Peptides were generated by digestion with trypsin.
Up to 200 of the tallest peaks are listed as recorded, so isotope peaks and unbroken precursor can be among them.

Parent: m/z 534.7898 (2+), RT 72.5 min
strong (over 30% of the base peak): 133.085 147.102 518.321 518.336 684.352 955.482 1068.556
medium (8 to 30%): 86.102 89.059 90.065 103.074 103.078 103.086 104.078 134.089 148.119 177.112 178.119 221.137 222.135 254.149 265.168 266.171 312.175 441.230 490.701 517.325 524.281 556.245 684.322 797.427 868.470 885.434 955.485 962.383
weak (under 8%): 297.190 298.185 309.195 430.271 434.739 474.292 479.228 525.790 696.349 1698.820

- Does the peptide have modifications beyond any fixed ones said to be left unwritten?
  The answer is no.

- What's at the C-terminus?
  R, arginine.

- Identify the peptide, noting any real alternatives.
  - ISAIKDEHR 0.99

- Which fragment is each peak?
  - 254.149: b3-H2O
- 312.175: y2
- 434.739: y7(2+)
- 525.790: p-H2O(2+)
- 556.245: y4
- 684.352: y5
- 797.427: y6
- 868.470: y7
- 955.485: y8

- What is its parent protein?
  Phosphogluconate dehydratase (edd, P56111, Helicobacter pylori), residues 433 to 441.

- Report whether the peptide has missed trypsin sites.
  Yes, 1: after K5.